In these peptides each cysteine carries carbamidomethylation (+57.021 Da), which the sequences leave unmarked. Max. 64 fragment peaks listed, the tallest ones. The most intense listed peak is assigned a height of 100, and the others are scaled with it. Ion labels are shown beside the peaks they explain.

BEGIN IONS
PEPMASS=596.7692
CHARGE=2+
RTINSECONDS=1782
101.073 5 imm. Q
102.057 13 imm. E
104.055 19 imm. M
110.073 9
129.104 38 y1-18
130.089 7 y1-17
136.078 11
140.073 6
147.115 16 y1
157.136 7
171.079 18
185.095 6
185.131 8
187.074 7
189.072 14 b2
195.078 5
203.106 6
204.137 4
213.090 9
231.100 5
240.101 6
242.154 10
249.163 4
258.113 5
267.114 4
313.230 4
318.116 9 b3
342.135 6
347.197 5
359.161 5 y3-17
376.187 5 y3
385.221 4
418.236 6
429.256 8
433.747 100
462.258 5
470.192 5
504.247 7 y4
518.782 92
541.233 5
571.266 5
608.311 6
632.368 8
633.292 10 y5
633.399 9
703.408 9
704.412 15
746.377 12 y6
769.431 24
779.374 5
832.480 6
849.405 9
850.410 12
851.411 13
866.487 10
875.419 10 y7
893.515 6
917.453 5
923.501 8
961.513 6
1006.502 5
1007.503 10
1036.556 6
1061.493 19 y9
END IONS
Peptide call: MGEELEQNDK [99%]
Modifications: none
Elemental formula: C47H77N13O21S
Precursor error: +13.5 ppm
Cleavages seen: 8 of 9
From protein: ATP-dependent helicase/deoxyribonuclease subunit B (addB, A0A2X0QQK9)
Residues: 1151-1160
Precursor neutral mass: 1191.524 Da
Order taken from the database: N8-D9
Probable second peptide in the scan: ETEQAITAAEK, charge 2, m/z 595.81; its peaks: 231.100 -> b2; 347.197 -> y3; 418.236 -> y4; 632.368 -> y6; 703.408 -> y7

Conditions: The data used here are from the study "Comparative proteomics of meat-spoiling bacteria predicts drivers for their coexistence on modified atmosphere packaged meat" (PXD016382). Five meat-spoiling bacteria (Brochothrix thermosphacta and four lactic acid bacteria of the genera Carnobacterium and Leuconostoc) were grown in a meat simulation medium under constant aeration with air, 100% N2, 30% CO2/70% O2 or 30% CO2/70% N2. The study asks how oxygen and carbon dioxide reshape each species' proteome, using label-free quantitative proteomics of exponential-phase cells from triplicate cultures. The sample: material: bacterial cells; medium: meat simulation medium; time: exponential growth phase. Digestion enzyme: trypsin. Fragmentation: HCD; instrument: Q Exactive HF-X.